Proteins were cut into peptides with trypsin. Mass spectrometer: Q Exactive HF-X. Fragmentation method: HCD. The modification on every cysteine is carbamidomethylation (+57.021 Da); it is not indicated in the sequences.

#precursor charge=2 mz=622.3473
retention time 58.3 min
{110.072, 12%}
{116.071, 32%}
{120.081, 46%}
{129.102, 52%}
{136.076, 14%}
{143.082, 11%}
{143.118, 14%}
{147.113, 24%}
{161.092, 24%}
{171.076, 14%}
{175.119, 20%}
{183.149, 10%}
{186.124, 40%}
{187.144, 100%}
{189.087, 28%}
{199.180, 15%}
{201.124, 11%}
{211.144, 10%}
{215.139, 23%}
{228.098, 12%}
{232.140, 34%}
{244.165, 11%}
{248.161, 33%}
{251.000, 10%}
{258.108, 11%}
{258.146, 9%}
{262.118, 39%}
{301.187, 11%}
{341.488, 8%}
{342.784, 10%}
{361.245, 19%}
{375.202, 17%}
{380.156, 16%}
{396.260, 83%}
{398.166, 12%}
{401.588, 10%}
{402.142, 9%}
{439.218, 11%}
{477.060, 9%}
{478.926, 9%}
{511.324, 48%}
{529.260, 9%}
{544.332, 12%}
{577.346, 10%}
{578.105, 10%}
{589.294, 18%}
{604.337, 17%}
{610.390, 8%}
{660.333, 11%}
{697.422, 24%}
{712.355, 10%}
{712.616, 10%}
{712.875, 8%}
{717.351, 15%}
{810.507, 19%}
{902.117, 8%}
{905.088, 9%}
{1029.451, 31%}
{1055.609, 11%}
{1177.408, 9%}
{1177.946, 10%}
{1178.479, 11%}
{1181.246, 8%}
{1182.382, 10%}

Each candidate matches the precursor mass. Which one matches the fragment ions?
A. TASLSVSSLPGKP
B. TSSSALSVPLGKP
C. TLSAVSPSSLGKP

Answer B: TSSSALSVPLGKP. Per candidate, the matched b and y ions number 4 for A, 9 for B and 4 for C.

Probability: 99%
Peak annotations: 116.07 [y1], 161.09 [a2], 171.08 [b2-H2O], 189.09 [b2], 244.17 [y2], 258.11 [b3-H2O], 301.19 [y3], 396.26 [y4-H2O], 511.32 [y5], 529.26 [b6-H2O], 610.39 [y6], 697.42 [y7], 810.51 [y8], 1055.61 [y11]